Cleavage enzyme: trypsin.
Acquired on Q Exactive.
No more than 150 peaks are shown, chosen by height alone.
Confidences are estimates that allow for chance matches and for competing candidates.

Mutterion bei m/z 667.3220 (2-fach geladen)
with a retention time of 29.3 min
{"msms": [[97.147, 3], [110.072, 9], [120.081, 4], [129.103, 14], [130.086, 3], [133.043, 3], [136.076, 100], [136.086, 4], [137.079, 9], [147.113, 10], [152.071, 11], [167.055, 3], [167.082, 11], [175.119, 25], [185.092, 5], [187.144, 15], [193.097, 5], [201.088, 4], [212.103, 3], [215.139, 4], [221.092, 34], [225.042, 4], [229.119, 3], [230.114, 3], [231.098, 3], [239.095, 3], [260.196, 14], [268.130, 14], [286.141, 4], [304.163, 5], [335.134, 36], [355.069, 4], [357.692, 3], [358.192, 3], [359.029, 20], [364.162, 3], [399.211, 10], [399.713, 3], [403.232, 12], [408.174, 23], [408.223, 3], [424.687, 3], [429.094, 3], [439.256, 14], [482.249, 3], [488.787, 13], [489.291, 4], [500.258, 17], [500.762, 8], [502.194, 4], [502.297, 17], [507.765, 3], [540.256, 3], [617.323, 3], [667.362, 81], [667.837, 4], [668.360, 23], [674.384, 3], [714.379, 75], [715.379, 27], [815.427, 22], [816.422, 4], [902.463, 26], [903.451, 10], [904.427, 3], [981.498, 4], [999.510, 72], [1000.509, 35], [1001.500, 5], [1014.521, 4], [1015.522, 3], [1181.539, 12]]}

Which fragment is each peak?
136.076 is imm. Y | 714.379 is y6 | 999.510 is y9 | 335.134 is b3 | 1000.509 is y9 M+1 | 221.092 is b2 | 715.379 is y6 M+1 | 902.463 is y8 | 175.119 is y1 | 815.427 is y7 | 502.297 is y4 | 500.258 is y9^2+ | 268.130 is int(PST-H2O) | 403.232 is y3 | 167.082 is int(PS-H2O) | 399.211 is y7-H2O^2+ | 137.079 is imm. Y M+1 | 500.762 is y9^2+ M+1 | 185.092 is int(PS) | 193.097 is a2 | 304.163 is y2 | 502.194 is b5-NH3 | 286.141 is int(PST) | 981.498 is y9-H2O | 408.223 is y7^2+ | 357.692 is y6^2+ | 229.119 is int(VE) | 617.323 is y5 | 212.103 is int(NP) | 399.713 is y7-H2O^2+ M+1 | 358.192 is y6^2+ M+1

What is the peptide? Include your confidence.
YGNPSTPDVVER
Match confidence: 99%

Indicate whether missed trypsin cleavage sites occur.
None were missed.

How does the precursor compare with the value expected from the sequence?
The computed m/z is 667.3228; the error is therefore -1.2 ppm.

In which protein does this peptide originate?
Ferrochelatase (hemH, A1B576), residues 122 to 133.

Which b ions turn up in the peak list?
b2 and b3.